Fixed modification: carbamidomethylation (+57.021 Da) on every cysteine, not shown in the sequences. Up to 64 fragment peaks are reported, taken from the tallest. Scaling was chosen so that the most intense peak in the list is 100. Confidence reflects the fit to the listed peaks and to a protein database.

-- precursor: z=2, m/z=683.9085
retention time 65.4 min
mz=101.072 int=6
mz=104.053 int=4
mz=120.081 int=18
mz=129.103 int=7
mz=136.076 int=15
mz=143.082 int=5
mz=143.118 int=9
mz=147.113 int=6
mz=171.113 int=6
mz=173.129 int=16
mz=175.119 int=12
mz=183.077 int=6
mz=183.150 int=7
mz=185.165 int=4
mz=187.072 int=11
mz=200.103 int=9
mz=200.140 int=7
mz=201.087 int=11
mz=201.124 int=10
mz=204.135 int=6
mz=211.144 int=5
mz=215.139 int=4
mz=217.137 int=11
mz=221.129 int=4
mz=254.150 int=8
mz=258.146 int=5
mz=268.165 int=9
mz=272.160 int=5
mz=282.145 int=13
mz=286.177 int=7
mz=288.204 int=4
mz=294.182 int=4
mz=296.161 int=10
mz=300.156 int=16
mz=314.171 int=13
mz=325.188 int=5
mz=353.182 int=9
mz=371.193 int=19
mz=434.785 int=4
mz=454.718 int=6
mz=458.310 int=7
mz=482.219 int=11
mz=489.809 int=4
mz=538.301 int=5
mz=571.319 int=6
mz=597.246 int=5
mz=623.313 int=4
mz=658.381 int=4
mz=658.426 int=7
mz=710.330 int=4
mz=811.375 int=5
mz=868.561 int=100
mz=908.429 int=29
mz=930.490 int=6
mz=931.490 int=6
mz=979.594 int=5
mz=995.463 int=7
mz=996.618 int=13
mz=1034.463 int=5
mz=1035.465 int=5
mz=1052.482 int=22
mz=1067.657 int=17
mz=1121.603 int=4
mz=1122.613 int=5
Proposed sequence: EGIAQPISLGLLR
Match confidence: 99%
Theoretical neutral mass: 1365.7980 Da; Cleavages seen: 8 of 12; Source protein: Glutathione synthetase (LOC116301868, A0A6P8IJH5); Location: 112-124; Neutral mass: 1365.802 Da; Stretches of unproven order: E1-G2, P6-I7, S8-L9, G10-L11
Labelled peaks: 101.072 immonium Q | 143.118 internal GI-CO | 171.113 internal GI | 173.129 internal IS-CO | 175.119 y1 | 183.150 internal PI-CO | 187.072 b2 | 200.103 internal AQ | 201.124 internal IS | 211.144 internal PI | 258.146 internal SLG | 272.160 a3 | 282.145 b3-H2O | 288.204 y2 | 300.156 b3 | 353.182 b4-H2O | 371.193 b4 | 434.785 y8(2+) | 458.310 y4 | 489.809 y9-H2O(2+) | 658.426 y6 | 868.561 y8 | 979.594 y9-NH3 | 996.618 y9 | 1067.657 y10

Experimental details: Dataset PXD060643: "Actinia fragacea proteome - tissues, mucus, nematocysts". The analysed material came from Actinia fragacea. The sample: extract: SDT buffer protein extract, trypsin digest. Enzyme used for proteolysis: trypsin. Data were collected with HCD fragmentation on Q Exactive HF.